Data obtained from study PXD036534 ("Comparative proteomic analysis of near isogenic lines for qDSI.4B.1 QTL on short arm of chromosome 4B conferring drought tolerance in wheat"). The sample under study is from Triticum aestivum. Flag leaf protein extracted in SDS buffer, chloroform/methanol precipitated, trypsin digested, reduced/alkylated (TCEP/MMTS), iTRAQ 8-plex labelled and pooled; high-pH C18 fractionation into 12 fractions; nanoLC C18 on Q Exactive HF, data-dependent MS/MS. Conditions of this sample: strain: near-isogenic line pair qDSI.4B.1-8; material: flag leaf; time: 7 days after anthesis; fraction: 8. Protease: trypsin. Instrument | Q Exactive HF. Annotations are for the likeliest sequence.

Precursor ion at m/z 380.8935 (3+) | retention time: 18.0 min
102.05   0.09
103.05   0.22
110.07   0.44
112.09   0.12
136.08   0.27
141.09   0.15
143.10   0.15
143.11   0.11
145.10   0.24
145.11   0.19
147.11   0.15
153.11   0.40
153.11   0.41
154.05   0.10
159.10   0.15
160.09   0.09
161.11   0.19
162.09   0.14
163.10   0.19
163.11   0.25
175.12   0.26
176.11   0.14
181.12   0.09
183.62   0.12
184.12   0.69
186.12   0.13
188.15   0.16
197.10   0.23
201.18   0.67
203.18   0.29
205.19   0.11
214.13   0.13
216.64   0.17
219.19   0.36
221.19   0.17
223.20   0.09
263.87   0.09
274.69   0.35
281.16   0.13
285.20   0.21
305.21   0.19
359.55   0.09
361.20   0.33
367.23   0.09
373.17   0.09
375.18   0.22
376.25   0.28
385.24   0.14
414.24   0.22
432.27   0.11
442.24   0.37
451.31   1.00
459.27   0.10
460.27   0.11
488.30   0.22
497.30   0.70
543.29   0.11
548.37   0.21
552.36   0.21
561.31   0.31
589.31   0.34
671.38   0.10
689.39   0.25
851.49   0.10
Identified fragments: 451.31 [y(1)+ +K[iTRAQ8plex]], 552.36 [y(2)+ +T], 497.30 [y(6)++], 361.20 [b(3)+ +FGR], 460.27 [b(4)+ +V], 589.31 [b(5)+ +E], 488.30 [y(6)-H2O++], 432.27 [a(4)+], 561.31 [a(5)+], 442.24 [GRVE internal], 102.05 [E immonium], 112.09 [R-NH3 immonium], 305.21 [intact tag]
Peptide matches:
#1 FGRVETK[iTRAQ8plex], 0.98
Modifications: an iTRAQ 8-plex tag on K7
Formula: C44[13C]7H85N14[15N]O14
Precursor error: -1.7 ppm
Cleavages seen: 5 of 6